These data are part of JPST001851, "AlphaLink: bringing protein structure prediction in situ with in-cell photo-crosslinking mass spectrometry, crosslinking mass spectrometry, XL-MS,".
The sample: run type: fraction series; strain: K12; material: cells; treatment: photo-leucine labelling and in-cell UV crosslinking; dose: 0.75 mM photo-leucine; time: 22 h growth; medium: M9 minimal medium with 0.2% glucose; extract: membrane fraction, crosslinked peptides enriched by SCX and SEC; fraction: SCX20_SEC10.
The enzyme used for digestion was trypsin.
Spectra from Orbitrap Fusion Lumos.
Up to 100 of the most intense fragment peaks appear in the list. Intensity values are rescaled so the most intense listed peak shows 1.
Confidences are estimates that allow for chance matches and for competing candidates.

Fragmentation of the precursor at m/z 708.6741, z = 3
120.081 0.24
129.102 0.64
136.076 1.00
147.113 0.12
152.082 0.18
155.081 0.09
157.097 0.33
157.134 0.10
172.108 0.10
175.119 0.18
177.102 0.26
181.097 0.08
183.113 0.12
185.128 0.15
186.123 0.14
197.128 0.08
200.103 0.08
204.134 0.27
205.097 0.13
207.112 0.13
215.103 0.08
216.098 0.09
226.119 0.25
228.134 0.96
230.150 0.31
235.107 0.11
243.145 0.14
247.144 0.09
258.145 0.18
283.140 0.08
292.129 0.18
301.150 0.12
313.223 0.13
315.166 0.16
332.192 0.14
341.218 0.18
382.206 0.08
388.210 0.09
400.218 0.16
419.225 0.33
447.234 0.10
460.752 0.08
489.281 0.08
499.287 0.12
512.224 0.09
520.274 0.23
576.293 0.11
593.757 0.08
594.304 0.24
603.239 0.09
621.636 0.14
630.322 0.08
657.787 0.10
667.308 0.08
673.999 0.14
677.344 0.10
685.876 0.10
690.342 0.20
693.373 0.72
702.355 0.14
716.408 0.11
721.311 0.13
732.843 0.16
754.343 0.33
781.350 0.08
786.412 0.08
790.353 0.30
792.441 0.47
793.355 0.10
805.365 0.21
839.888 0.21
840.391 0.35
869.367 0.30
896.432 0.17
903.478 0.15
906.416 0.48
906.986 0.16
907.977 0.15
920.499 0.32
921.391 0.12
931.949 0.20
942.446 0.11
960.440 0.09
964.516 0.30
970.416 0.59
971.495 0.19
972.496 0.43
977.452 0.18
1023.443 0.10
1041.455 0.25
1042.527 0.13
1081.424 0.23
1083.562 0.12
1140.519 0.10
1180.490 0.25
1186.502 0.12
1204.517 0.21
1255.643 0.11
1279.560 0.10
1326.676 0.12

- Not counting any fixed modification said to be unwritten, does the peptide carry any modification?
  Yes, it has oxidation on M14.

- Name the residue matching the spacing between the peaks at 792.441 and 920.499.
  Observed 128.058, residue mass 128.059, matched to glutamine (Q).

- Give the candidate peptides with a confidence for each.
  GFNKFVVQYATDSM[Oxidation]TSQGK (prob. 99%)

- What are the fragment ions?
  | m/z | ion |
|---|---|
| 136.076 | imm(Y) |
| 693.373 | b6 |
| 129.102 | y1-18 |
| 970.416 | y9 |
| 906.416 | y9-64 |
| 792.441 | b7 |
| 419.225 | y4 |
| 754.343 | y7 |
| 920.499 | b8 |
| 869.367 | y8 |
| 204.134 | y2 |
| 177.102 | a2 |
| 1041.455 | y10 |
| 594.304 | b5 |
| 120.081 | imm(F) |
| 520.274 | y5 |
| 805.365 | y8-64 |
| 1204.517 | y11 |
| 690.342 | y7-64 |
| 977.452 | y10-64 |
| 315.166 | y3-17 |
| 903.478 | b8-17 |
| 186.123 | y2-18 |
| 332.192 | y3 |
| 205.097 | b2 |
| 1083.562 | b9 |
| 1186.502 | y11-18 |
| 147.113 | y1 |
| 1255.643 | b11 |
| 576.293 | b5-18 |
| 657.787 | y12-18^2 |
| 447.234 | b4 |
| 1140.519 | y11-64 |
| 1023.443 | y10-18 |
| 512.224 | y10-18^2 |
| 388.210 | b7-17^2 |
| 667.308 | y6 |
| 460.752 | b8^2 |
| 489.281 | internal-NKFV |
| 593.757 | y11-18^2 |

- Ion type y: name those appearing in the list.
  y1, y2, y3, y4, y5, y6, y7, y8, y9, y10 and y11.

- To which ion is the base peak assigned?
  The m/z 136.076 peak is imm(Y), meaning the immonium ion of tyrosine.